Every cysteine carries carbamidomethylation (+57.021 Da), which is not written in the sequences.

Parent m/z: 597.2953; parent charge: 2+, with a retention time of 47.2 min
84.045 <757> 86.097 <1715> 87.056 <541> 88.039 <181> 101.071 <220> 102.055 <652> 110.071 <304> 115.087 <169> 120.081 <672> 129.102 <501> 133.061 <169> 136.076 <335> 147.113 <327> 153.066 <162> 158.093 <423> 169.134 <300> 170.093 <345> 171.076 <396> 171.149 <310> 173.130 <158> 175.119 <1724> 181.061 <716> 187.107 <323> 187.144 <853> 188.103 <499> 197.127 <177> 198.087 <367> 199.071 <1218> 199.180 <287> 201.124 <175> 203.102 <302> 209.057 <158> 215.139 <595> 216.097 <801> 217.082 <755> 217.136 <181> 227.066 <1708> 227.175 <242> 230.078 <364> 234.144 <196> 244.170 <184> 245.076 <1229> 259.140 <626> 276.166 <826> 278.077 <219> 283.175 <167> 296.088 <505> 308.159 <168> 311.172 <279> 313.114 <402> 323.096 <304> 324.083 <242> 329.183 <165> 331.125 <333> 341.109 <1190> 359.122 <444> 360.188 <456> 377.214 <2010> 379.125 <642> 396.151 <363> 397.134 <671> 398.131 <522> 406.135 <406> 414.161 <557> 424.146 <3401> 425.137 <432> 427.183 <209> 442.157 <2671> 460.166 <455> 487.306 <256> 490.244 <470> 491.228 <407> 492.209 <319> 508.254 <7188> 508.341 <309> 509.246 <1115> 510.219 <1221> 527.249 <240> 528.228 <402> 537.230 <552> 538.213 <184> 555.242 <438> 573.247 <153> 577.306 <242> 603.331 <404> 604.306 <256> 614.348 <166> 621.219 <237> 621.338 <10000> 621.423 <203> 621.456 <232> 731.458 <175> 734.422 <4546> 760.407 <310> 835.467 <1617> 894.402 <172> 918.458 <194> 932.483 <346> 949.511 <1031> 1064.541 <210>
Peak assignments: y1 = 175.119 | y2 = 276.166 | y3 = 377.214 | y4 = 508.254 | y5 = 621.338 | y5^2 = 311.172 | y6 = 734.422 | y7 = 835.467 | y8 = 949.511 | y9 = 1064.541 | b2 = 245.076 | b3 = 359.122 | b4 = 460.166 | b5 = 573.247 | y1-NH3 = 158.093 | y2-NH3 = 259.140 | y3-NH3 = 360.188 | y4-H2O = 490.244 | y4-NH3 = 491.228 | y5-H2O = 603.331 | y5-NH3 = 604.306 | y8-NH3 = 932.483 | b2-H2O = 227.066 | b3-H2O = 341.109 | b4-H2O = 442.157 | b5-H2O = 555.242 | a1 = 102.055 | a2 = 217.082 | a3 = 331.125 | int. TL-CO = 187.144 | int. NT-CO = 188.103 | int. TL-H2O = 197.127 | int. NT-H2O = 198.087 | int. LI-CO = 199.180 | int. TT = 203.102 | int. TL = 215.139 | int. NT = 216.097 | int. LI = 227.175 | int. DN = 230.078 | int. NTL = 329.183 | Imm-E-H2O = 84.045 | Imm-L/I = 86.097 | Imm-N = 87.056 | Imm-D = 88.039
Plausible peptides:
- EDNTLIMTTR (0.99)
Chemical formula: C48H84N14O19S
Share of listed intensity explained: 69%
Bond coverage: 9 of 9
Protein match: BBSome complex member BBS1 (Bbs1, Q3V3N7)
Species: Mus musculus
Residues whose order the peaks leave open: none

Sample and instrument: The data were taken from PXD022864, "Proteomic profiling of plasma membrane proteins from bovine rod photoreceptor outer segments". Species in the dataset: Bos taurus and Mus musculus. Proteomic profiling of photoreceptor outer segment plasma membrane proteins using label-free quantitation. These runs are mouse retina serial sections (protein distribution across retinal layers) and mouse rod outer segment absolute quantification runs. Sample details: material: retina serial section; section number: 2. Proteins were proteolysed with trypsin. Fragmentation by HCD; spectra measured on Q Exactive HF.